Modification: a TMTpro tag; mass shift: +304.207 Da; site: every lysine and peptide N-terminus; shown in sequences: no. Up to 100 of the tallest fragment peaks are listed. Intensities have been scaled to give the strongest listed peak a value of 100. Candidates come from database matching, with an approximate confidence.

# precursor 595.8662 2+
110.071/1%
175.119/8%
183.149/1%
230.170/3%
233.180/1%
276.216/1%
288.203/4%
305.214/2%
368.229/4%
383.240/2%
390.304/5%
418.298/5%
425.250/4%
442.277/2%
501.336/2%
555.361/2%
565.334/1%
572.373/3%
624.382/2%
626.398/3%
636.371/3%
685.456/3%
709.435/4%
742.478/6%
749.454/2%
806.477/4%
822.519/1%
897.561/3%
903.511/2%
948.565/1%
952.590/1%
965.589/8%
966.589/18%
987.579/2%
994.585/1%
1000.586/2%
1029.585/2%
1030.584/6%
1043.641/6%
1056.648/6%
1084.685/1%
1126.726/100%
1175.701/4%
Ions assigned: 175.119 -> y1, 288.203 -> y2, 442.277 -> y4, 555.361 -> y5, 626.398 -> y6, 418.298 -> b1, 565.334 -> b2, 636.371 -> b3, 749.454 -> b4, 806.477 -> b5, 368.229 -> y3-NH3, 425.250 -> y4-NH3, 709.435 -> y7-CH4SO, 501.336 -> b2-CH4SO, 572.373 -> b3-CH4SO, 685.456 -> b4-CH4SO, 742.478 -> b5-CH4SO, 390.304 -> a1, 305.214 -> whole tag
Peptide candidates:
1. LM[Oxidation]ALGPIR, secure
Mass error: +0.1 ppm
Intensity explained: 27%
Backbone bonds with an ion: 7 of 7
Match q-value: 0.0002
Taxon: Mus musculus

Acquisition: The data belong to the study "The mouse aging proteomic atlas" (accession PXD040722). Organism(s): Mus musculus. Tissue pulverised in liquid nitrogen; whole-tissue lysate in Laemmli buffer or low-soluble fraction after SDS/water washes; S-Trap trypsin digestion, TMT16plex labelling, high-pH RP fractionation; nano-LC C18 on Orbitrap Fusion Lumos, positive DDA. Experimental condition: strain: C57BL/6J; genotype: wild type; mixed in run: ages 6, 15, 24 and 30 months. Digestion of the proteins employed trypsin. Data acquired on Orbitrap Fusion Lumos.